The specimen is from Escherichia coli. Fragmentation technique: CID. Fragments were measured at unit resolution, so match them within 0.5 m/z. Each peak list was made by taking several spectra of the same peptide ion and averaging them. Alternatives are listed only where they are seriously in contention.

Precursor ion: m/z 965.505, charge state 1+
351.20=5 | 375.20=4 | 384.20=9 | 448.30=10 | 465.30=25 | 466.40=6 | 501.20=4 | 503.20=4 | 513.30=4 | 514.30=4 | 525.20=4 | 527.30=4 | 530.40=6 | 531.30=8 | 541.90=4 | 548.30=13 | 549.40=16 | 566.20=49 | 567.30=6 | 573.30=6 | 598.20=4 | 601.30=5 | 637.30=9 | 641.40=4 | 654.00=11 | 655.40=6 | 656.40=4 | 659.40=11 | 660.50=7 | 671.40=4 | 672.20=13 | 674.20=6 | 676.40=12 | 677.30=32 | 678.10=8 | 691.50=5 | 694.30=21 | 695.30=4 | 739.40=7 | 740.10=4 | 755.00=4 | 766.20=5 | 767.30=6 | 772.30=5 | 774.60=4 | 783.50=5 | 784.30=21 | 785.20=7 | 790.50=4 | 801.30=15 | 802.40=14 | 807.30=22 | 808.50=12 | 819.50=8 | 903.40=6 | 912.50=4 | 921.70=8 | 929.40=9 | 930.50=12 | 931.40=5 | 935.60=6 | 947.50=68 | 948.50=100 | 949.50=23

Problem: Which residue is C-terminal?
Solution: Lysine (K)

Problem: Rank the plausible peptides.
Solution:
  SAIQTNGFK (confidence 0.99)

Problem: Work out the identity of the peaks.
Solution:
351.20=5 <?> | 375.20=4 <?> | 384.20=9 <?> | 448.30=10 <?> | 465.30=25 <y4> | 466.40=6 <y4 M+1> | 501.20=4 <?> | 503.20=4 <?> | 513.30=4 <?> | 514.30=4 <?> | 525.20=4 <?> | 527.30=4 <?> | 530.40=6 <?> | 531.30=8 <?> | 541.90=4 <?> | 548.30=13 <y5-H2O> | 549.40=16 <?> | 566.20=49 <y5> | 567.30=6 <y5 M+1> | 573.30=6 <?> | 598.20=4 <?> | 601.30=5 <?> | 637.30=9 <?> | 641.40=4 <?> | 654.00=11 <?> | 655.40=6 <?> | 656.40=4 <?> | 659.40=11 <?> | 660.50=7 <?> | 671.40=4 <?> | 672.20=13 <b7> | 674.20=6 <?> | 676.40=12 <y6-H2O> | 677.30=32 <y6-NH3> | 678.10=8 <?> | 691.50=5 <?> | 694.30=21 <y6> | 695.30=4 <y6 M+1> | 739.40=7 <?> | 740.10=4 <?> | 755.00=4 <?> | 766.20=5 <?> | 767.30=6 <?> | 772.30=5 <?> | 774.60=4 <?> | 783.50=5 <?> | 784.30=21 <?> | 785.20=7 <?> | 790.50=4 <?> | 801.30=15 <b8-H2O> | 802.40=14 <?> | 807.30=22 <y7> | 808.50=12 <?> | 819.50=8 <?> | 903.40=6 <?> | 912.50=4 <?> | 921.70=8 <?> | 929.40=9 <?> | 930.50=12 <?> | 931.40=5 <?> | 935.60=6 <?> | 947.50=68 <p-H2O> | 948.50=100 <p-NH3> | 949.50=23 <?>

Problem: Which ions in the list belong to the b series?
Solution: b7.